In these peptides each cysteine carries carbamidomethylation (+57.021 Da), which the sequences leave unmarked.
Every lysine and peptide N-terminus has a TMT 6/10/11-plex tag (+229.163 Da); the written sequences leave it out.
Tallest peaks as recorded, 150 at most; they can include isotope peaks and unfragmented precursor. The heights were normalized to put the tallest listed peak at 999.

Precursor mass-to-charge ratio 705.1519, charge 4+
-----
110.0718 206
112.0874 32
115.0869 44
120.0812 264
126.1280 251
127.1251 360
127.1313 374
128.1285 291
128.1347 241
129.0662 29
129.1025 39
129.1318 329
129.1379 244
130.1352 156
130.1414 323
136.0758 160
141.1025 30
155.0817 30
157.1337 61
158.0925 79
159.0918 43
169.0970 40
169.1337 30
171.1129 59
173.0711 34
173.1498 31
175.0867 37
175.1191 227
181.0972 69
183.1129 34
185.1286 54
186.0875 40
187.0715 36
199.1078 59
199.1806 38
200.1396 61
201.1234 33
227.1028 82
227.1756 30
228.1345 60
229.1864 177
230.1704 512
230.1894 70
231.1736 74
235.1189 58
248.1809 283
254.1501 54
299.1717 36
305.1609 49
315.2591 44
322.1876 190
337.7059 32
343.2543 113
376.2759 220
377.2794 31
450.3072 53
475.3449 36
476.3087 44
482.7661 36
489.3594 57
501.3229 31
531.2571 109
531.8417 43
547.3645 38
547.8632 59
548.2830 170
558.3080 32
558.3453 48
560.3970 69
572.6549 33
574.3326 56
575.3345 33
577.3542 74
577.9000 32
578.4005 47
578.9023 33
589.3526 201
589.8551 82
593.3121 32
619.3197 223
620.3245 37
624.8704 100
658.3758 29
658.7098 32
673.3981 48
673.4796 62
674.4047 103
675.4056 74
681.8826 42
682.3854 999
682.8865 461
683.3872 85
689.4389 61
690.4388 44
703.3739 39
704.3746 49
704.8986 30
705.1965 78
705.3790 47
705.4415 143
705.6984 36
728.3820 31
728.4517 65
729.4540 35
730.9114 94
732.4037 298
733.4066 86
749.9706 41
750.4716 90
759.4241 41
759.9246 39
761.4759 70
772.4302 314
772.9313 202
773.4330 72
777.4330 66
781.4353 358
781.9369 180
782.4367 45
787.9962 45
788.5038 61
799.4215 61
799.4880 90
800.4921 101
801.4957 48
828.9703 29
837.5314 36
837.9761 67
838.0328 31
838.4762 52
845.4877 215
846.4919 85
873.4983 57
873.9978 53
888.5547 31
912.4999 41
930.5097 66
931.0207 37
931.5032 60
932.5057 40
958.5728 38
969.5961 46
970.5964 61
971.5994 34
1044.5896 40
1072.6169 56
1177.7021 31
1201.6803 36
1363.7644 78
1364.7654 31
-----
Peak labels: y1 at 175.12, y2 at 322.19, y4 at 548.28, y5 at 619.32, y6 at 732.40, y7 at 845.49, y8 at 958.57, y9 at 1072.62, b1 at 343.25, b4++ at 450.31, b5++ at 531.84, b6 at 1177.70, b6++ at 589.35, b7++ at 624.87, b8 at 1363.76, b8++ at 682.39, b9++ at 730.91, b10++ at 781.44, b11++ at 837.98, b12++ at 873.50, b13++ at 930.51, y1-NH3 at 158.09, y2-NH3 at 305.16, y4-NH3 at 531.26, b10-H2O++ at 772.43, b11-H2O++ at 828.97, a1 at 315.26, int(AP-CO) at 141.10, int(LA-CO) at 157.13, int(AP) at 169.10, int(PT-CO) at 171.11, int(PT-H2O) at 181.10, int(LA) at 185.13, int(AN) at 186.09, int(DA) at 187.07, int(PT) at 199.11, int(LL-CO) at 199.18, int(NL-CO) at 200.14, int(PE) at 227.10, int(LL) at 227.18, int(NL) at 228.13, int(LAN) at 299.17, R-NH3 immonium at 112.09, F immonium at 120.08, Y immonium at 136.08, cleaved tag at 230.17, tag reporter at 126.13, tag reporter at 127.13, tag reporter at 127.13, tag reporter at 128.13, tag reporter at 128.13, tag reporter at 129.13, tag reporter at 129.14, tag reporter at 130.14, tag reporter at 130.14, cleaved tag isotope at 231.17, b6++ isotope at 589.86, y5 isotope at 620.32, b8++ isotope at 682.89, b8++ 2nd isotope at 683.39, y6 isotope at 733.41, b10-H2O++ isotope at 772.93, b10-H2O++ 2nd isotope at 773.43, b10++ isotope at 781.94, b10++ 2nd isotope at 782.44, b11++ isotope at 838.48, y7 isotope at 846.49, b12++ isotope at 874.00, b8 isotope at 1364.77
Call: IKQAYDADPTLANLLLAPEFR
Conf.: secure
Could also be: none found
Chemical formula: C124[13C]8H211N29[15N]2O36
Theoretical neutral mass: 2816.5842 Da
Mass error: -2.0 ppm
Matched intensity: 69%
Cleavages seen: 17 of 20
Measured neutral mass: 2816.578 Da
Residues the ladder does not order: K2-A4, P18-E19

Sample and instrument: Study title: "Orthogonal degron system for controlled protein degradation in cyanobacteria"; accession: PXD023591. The sample under study is from Synechococcus elongatus PCC 7942 = FACHB-805. The sample: strain: PCC 7942; method: TMT labelling, nanoLC-MS/MS Q Exactive HF-X, HCD DDA; mixed conditions: uninduced, 2 h induced, 4 h induced degron system (3 replicates each). The proteins underwent trypsin digestion.